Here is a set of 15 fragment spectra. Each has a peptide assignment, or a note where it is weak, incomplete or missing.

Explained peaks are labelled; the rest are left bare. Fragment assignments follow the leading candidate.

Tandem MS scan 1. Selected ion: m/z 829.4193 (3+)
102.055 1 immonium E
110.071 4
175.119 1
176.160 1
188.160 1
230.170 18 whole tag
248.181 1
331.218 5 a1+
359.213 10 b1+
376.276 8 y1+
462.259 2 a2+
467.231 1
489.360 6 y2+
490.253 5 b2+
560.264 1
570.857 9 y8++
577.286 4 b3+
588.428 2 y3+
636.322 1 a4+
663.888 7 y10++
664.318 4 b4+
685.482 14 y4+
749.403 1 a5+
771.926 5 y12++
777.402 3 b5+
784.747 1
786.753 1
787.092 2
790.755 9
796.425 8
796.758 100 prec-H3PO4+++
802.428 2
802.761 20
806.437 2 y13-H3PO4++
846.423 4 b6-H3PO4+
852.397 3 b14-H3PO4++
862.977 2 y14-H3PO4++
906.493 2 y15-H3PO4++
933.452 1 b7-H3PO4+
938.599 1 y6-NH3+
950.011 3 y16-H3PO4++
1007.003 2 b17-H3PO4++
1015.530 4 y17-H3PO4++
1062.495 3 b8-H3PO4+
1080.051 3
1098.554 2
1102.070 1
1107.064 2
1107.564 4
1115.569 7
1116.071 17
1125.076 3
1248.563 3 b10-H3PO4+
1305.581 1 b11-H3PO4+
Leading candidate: [+229.1629]-EMSSLS[+79.9663]SEGEGQNRPVLK[+229.1629]
Estimated confidence: 95%

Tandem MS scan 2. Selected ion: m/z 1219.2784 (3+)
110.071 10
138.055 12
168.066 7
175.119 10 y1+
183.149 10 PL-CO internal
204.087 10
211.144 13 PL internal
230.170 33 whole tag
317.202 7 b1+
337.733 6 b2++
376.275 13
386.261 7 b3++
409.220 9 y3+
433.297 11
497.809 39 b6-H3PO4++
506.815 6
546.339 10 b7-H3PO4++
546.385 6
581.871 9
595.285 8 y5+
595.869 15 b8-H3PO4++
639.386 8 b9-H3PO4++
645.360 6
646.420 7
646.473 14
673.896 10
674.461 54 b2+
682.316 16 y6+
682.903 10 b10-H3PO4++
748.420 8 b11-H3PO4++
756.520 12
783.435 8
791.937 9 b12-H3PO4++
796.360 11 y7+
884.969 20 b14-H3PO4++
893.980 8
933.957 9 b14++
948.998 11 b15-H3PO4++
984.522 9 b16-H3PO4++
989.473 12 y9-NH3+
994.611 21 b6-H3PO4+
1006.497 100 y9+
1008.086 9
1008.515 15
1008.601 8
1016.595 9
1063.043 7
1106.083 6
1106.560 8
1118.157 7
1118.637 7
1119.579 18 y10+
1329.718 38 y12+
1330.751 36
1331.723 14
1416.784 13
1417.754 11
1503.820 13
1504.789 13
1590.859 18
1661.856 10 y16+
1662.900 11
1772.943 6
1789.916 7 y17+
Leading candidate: [+229.1629]-SK[+229.1629]PPGS[+79.9663]PVSSMSADQASSSPLLPLNSGEFSR
Estimated confidence: 99%

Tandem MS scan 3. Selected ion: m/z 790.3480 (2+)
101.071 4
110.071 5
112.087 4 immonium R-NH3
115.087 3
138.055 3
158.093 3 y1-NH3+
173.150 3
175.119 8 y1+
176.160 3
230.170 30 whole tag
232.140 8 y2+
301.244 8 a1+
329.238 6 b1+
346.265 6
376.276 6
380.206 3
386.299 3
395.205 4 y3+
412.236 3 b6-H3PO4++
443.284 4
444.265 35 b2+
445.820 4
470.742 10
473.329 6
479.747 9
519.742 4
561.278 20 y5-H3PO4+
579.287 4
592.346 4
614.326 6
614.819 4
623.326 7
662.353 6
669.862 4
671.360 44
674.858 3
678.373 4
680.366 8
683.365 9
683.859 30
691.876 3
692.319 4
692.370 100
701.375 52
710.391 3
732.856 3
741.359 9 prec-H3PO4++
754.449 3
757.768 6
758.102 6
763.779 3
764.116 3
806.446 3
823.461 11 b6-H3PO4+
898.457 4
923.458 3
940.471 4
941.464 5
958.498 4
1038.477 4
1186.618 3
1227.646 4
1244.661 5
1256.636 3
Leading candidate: [+229.1629]-VDGPRS[+79.9663]PS[+79.9663]YGR
Estimated confidence: 99%

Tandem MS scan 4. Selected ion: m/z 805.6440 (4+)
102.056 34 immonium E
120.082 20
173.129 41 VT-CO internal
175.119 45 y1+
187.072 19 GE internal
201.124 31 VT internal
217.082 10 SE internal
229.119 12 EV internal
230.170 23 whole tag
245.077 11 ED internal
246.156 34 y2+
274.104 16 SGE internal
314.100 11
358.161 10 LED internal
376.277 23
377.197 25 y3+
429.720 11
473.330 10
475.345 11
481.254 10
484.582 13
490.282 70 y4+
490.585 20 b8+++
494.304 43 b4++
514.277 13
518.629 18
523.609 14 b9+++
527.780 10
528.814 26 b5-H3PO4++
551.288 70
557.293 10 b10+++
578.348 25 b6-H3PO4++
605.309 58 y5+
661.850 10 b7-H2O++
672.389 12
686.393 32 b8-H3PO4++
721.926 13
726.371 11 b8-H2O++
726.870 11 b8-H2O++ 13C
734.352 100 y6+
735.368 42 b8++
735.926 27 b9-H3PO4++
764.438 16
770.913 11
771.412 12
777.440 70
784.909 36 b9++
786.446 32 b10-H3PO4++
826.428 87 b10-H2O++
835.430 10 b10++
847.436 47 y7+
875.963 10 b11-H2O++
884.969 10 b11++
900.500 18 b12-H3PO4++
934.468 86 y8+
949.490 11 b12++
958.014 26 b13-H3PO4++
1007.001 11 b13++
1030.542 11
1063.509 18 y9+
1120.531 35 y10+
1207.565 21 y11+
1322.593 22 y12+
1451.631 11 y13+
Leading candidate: [+229.1629]-K[+229.1629]REDS[+79.9663]VSEVTVEDSGESLEDLMAR
Estimated confidence: 99%

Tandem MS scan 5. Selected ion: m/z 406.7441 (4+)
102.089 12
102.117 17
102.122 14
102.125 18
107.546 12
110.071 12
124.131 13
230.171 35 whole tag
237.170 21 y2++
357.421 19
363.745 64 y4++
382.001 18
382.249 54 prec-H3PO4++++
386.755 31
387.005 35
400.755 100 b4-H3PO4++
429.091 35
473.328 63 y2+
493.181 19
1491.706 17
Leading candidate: [+229.1629]-K[+229.1629]GSS[+79.9663]PRPK[+229.1629]
Estimated confidence: 90%

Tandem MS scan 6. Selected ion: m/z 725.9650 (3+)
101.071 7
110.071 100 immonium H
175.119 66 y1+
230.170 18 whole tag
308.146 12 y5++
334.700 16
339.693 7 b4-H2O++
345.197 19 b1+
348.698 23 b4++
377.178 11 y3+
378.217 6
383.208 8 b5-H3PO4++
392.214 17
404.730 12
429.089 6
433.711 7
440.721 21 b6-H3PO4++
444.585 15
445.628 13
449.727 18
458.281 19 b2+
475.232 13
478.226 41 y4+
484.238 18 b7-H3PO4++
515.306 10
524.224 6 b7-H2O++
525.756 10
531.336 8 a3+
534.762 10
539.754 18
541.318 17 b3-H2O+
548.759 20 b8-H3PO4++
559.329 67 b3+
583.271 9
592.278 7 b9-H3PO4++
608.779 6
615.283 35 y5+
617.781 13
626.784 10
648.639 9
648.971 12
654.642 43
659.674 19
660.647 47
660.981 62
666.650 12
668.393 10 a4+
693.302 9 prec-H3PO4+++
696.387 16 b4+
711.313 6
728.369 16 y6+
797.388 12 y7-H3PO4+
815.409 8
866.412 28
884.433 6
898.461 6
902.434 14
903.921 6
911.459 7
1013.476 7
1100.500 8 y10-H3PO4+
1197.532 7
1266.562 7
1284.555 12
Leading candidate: [+229.1629]-DLTHS[+79.9663]DSESS[+79.9663]LHTSDR
Estimated confidence: 50%
Close rivals: [+229.1629]-DLTHSDS[+79.9663]ESS[+79.9663]LHTSDR, 25%; [+229.1629]-DLTHS[+79.9663]DSES[+79.9663]SLHTSDR, 10%; [+229.1629]-DLTHS[+79.9663]DS[+79.9663]ESSLHTSDR, 10%
The doubt is over which residue is modified.

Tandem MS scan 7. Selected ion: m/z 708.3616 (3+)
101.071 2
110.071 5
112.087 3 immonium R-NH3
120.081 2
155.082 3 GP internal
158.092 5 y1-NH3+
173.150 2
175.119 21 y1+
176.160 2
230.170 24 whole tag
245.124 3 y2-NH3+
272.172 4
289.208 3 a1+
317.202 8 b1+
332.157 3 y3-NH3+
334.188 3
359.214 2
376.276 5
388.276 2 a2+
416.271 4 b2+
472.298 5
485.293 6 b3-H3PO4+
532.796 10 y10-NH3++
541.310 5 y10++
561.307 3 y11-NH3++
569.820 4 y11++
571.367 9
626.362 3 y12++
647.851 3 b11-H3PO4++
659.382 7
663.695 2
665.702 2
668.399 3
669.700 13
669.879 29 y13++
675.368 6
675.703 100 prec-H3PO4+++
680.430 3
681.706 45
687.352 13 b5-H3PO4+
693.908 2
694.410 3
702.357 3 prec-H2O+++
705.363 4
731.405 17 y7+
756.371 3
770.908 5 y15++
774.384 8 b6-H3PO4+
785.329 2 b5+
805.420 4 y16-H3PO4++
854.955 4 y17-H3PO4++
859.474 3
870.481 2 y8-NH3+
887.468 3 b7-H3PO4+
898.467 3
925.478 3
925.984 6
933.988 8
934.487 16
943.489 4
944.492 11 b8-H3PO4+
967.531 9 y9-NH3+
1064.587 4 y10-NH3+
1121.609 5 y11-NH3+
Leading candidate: [+229.1629]-SVS[+79.9663]SDSLGPPRPALTSSR
Estimated confidence: 95%

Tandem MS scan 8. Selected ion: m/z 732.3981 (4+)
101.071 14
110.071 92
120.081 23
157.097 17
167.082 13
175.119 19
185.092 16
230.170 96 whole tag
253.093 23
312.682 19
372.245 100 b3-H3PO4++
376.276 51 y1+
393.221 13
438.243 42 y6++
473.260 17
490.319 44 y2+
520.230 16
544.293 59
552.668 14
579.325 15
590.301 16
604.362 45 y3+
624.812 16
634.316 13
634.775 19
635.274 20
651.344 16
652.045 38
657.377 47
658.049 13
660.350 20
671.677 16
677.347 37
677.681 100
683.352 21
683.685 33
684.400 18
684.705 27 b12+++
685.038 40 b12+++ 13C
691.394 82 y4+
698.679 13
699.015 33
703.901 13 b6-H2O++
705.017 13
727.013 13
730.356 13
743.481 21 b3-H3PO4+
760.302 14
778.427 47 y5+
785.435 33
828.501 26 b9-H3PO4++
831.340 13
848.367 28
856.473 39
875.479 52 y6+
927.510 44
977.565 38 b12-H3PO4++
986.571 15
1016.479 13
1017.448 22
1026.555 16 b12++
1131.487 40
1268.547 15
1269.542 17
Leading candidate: [+229.1629]-SK[+229.1629]S[+79.9663]PEK[+229.1629]ELSPSNPSSNNK[+229.1629]
Estimated confidence: 80%
Close rivals: [+229.1629]-S[+79.9663]K[+229.1629]SPEK[+229.1629]ELSPSNPSSNNK[+229.1629], 5%
The doubt is over which residue is modified.

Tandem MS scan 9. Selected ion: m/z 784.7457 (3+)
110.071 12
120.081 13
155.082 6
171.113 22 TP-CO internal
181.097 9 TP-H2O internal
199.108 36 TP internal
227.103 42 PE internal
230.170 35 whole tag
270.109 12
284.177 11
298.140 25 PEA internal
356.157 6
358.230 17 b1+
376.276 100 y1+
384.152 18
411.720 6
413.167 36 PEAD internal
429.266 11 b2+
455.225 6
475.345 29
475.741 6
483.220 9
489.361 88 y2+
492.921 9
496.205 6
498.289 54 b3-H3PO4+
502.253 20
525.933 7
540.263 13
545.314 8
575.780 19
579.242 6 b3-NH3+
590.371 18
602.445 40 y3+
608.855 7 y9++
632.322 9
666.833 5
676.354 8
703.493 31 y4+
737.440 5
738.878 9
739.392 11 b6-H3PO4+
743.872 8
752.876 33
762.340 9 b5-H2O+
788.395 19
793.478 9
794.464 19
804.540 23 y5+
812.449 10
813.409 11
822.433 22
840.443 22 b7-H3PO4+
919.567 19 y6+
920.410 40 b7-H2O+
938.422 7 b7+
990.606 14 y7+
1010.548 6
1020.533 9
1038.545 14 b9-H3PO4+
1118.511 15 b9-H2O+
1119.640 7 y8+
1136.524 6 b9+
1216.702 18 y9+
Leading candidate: [+229.1629]-QAS[+79.9663]PSGTPTPEADTTLLK[+229.1629]
Estimated confidence: 99%

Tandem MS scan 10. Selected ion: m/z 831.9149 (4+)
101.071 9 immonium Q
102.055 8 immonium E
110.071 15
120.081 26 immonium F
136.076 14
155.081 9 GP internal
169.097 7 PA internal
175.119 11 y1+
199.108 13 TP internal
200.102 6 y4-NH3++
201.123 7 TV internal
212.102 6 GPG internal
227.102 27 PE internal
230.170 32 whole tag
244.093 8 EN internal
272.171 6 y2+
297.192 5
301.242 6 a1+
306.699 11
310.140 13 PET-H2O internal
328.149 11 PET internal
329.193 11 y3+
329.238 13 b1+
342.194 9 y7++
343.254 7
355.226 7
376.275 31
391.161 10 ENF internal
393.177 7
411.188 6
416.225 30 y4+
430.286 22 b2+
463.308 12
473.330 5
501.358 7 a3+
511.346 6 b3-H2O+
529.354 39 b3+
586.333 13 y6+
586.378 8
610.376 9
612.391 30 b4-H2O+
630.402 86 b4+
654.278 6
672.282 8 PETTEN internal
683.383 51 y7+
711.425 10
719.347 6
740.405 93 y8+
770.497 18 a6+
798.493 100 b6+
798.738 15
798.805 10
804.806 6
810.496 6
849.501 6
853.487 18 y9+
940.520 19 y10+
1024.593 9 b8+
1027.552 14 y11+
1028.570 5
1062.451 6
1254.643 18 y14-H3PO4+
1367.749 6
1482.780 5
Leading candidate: [+229.1629]-VTVTPAPETTENFQDLGS[+79.9663]TSSLGPGISGPR
Estimated confidence: 60%
Close rivals: [+229.1629]-VTVTPAPETTENFQDLGST[+79.9663]SSLGPGISGPR, 30%; [+229.1629]-VTVTPAPET[+79.9663]TENFQDLGSTSSLGPGISGPR, 5%
The doubt is over which residue is modified.

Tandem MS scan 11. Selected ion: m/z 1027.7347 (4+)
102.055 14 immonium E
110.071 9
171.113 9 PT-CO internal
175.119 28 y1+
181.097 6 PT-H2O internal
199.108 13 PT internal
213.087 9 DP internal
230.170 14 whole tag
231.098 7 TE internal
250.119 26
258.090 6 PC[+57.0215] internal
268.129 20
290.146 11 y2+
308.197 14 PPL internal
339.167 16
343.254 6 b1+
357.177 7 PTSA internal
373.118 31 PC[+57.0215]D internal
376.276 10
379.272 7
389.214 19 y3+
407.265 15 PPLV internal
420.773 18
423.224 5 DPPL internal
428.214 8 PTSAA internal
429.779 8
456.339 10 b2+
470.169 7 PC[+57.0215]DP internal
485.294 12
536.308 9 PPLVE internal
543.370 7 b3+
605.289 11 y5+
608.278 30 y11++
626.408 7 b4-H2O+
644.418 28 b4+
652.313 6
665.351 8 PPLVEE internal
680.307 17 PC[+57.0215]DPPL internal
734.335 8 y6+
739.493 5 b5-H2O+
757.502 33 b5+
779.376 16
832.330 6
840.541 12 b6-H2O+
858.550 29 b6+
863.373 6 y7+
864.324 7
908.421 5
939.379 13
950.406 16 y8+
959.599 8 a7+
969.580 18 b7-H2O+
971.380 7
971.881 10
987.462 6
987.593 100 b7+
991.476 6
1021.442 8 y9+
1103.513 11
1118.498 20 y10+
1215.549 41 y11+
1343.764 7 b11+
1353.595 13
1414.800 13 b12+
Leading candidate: [+229.1629]-LLSTITEPTSAAPC[+57.0215]DPPLVEETSSS[+79.9663]PPASEESEVDR
Estimated confidence: 55%
Close rivals: [+229.1629]-LLSTITEPTSAAPC[+57.0215]DPPLVEETS[+79.9663]SSPPASEESEVDR, 20%; [+229.1629]-LLSTITEPTSAAPC[+57.0215]DPPLVEETSS[+79.9663]SPPASEESEVDR, 15%; [+229.1629]-LLSTITEPTSAAPC[+57.0215]DPPLVEET[+79.9663]SSSPPASEESEVDR, 10%
The doubt is over which residue is modified.

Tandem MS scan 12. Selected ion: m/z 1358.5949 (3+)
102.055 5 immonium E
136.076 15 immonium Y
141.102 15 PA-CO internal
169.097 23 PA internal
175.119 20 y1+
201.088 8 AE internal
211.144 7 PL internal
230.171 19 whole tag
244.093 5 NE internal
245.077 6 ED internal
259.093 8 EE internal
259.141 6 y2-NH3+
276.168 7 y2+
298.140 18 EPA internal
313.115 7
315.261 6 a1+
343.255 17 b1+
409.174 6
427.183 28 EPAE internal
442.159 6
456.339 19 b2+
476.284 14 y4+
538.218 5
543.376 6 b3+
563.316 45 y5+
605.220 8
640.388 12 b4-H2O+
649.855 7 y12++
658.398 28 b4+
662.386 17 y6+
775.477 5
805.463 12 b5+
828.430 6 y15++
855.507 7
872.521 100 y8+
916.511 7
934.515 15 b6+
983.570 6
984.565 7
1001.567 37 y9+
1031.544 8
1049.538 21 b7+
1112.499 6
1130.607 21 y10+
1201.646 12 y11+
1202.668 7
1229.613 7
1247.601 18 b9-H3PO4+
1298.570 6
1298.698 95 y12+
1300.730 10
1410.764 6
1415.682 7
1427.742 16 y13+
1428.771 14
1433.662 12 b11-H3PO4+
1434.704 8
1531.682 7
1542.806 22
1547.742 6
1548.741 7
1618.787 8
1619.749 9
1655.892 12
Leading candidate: [+229.1629]-LISDFEDT[+79.9663]DGEGGAYT[+79.9663]DNELDEPAEEPLVSSITR
Estimated confidence: 55%
Close rivals: [+229.1629]-LISDFEDT[+79.9663]DGEGGAY[+79.9663]TDNELDEPAEEPLVSSITR, 40%
The doubt is over which residue is modified.

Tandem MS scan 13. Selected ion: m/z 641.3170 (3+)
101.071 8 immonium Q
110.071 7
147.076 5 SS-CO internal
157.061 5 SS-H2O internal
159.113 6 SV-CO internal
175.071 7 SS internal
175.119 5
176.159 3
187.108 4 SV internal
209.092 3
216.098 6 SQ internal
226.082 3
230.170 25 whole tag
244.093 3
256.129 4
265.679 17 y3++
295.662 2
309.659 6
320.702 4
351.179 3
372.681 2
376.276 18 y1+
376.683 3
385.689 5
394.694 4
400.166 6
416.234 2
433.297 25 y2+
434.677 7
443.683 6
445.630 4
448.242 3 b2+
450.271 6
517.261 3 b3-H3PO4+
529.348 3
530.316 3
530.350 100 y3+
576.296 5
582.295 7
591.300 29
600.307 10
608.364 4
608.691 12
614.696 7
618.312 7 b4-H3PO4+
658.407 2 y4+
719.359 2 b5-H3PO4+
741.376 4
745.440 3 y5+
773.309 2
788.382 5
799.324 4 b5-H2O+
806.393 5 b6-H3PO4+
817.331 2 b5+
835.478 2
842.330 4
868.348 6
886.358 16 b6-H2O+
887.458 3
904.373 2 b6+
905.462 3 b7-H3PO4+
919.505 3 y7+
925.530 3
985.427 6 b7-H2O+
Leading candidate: [+229.1629]-AM[+15.9949]S[+79.9663]TTSVSSSQPGK[+229.1629]
Estimated confidence: 90%
Close rivals: [+229.1629]-AM[+15.9949]ST[+79.9663]TSVSSSQPGK[+229.1629], 5%
The doubt is over which residue is modified.

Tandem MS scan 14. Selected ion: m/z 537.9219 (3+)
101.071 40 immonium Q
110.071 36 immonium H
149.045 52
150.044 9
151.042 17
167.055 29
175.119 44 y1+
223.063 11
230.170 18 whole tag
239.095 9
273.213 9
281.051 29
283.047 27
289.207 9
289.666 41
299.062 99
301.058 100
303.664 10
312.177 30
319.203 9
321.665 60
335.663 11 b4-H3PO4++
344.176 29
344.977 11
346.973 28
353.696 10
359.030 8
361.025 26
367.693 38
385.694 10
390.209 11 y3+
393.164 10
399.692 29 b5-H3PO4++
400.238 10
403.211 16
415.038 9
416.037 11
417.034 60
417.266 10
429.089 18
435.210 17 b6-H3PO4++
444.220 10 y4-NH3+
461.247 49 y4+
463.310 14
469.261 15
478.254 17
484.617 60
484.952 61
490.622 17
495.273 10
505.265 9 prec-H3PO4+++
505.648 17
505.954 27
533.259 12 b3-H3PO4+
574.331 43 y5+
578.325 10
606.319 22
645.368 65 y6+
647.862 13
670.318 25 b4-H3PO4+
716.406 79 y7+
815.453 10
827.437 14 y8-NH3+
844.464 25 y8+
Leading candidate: [+229.1629]-S[+79.9663]M[+15.9949]SHQAAIASQR
Estimated confidence: 65%
Close rivals: [+229.1629]-SM[+15.9949]S[+79.9663]HQAAIASQR, 30%
The doubt is over which residue is modified.

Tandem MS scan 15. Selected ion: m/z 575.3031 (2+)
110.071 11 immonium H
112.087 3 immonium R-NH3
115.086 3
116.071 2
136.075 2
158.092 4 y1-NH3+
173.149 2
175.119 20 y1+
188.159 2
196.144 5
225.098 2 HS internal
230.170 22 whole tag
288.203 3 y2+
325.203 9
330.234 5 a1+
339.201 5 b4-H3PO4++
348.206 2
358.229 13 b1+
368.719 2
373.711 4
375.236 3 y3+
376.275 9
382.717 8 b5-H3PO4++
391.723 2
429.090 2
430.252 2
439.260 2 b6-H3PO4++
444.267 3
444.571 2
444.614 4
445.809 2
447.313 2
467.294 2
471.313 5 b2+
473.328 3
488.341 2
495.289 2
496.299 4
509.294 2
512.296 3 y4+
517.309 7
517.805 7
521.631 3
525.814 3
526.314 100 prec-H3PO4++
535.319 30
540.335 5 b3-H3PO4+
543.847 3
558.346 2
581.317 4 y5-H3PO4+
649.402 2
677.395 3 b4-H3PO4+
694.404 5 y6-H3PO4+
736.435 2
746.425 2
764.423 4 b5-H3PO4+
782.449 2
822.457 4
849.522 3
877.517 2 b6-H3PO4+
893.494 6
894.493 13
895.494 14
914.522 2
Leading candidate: [+229.1629]-QLS[+79.9663]HSLR
Estimated confidence: 98%

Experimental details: The sample originates from Rattus norvegicus. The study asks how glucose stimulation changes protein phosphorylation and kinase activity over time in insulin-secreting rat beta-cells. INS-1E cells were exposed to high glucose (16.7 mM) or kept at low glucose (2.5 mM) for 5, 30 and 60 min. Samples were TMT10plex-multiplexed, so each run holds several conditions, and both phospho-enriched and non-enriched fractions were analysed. The sample was digested using trypsin. Spectra were acquired on LTQ Orbitrap Elite.